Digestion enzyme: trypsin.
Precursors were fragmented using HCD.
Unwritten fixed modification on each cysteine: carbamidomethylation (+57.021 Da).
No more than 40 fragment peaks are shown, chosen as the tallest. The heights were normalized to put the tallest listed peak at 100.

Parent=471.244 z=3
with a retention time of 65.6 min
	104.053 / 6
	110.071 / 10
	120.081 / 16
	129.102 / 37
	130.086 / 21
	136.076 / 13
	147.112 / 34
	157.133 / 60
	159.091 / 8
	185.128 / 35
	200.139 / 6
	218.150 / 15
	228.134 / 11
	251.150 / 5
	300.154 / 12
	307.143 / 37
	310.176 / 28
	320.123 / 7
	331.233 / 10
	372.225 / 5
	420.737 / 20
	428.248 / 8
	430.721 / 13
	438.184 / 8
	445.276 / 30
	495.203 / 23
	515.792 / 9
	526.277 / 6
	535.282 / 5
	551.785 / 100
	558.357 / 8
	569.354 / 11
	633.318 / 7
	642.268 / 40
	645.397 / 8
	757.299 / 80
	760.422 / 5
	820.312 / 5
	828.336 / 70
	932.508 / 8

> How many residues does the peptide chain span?
13 residues.

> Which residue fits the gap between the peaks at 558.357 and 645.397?
A difference of 87.040 is observed; it matches serine (S), residue mass 87.032.

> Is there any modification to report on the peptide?
Modifications to report: none.

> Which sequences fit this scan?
{"NDLHTADSLNLAK": 0.99}

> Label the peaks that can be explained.
y1 at 147.112 | y2 at 218.150 | y3 at 331.233 | y4 at 445.276 | y5 at 558.357 | y6 at 645.397 | y7 at 760.422 | y9 at 932.508 | y10²⁺ at 535.282 | b12²⁺ at 633.318 | y1-H2O at 129.102 | y1-NH3 at 130.086 | y2-H2O at 200.139 | y4-NH3 at 428.248 | y10-H2O²⁺ at 526.277 | Imm-H at 110.071

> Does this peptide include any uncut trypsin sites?
No site was missed.

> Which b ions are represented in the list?
b12.

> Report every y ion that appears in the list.
y1, y2, y3, y4, y5, y6, y7, y9 and y10.